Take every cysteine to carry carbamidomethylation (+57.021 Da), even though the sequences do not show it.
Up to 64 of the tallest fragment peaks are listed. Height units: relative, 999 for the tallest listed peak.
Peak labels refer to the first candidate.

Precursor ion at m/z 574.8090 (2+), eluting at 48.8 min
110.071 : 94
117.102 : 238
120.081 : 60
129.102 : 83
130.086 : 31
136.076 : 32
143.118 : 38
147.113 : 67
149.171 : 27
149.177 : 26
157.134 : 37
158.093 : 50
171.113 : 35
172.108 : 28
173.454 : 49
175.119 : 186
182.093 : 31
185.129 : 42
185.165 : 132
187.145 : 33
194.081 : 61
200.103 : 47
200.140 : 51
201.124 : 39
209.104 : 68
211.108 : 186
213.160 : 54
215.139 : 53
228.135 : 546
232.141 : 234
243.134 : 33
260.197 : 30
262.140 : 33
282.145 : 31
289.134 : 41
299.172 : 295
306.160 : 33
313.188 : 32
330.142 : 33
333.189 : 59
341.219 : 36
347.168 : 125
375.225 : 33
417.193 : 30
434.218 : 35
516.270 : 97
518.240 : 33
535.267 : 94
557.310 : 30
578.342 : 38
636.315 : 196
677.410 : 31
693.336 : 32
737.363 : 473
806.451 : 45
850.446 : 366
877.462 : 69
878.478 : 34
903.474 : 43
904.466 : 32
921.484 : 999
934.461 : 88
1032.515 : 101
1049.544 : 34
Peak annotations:
  921.484 y8
  228.135 b2
  737.363 y6
  850.446 y7
  299.172 b3
  636.315 y5
  211.108 b2-NH3
  175.119 y1
  1032.515 y9-NH3
  516.270 y9-H2O++
  535.267 y4
  215.139 internal LT
  200.140 a2
  158.093 y1-NH3
  200.103 internal QA
  903.474 y8-H2O
  185.129 internal AL
  289.134 y2-NH3
  157.134 internal AL-CO
  434.218 y3
  1049.544 y9
  187.145 internal LT-CO
  306.160 y2
  518.240 y4-NH3
  904.466 y8-NH3
  313.188 internal QAL
  282.145 b3-NH3
  417.193 y3-NH3
  172.108 internal QA-CO
Putative peptide: VQALTTTQMR, probability 99%
Modified residues: none
Elemental formula: C47H85N15O16S
Explained intensity: 66%
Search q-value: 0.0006
Protein match: OmpA family protein (HMPREF0397_2105, D5RFX0)
Precursor neutral mass: 1147.603 Da
Specificity: one end was not made by the enzyme
Order not shown by the fragments: none

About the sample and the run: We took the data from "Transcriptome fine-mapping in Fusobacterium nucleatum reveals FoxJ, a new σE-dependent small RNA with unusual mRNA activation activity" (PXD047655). Biological source: Fusobacterium nucleatum subsp. nucleatum ATCC 23726. The sample: strain: ATCC 23726; material: cells; genome: NZ_CP028109.1. Proteolysis: trypsin. Mass spectrometer: Orbitrap Fusion. Fragmentation method: HCD.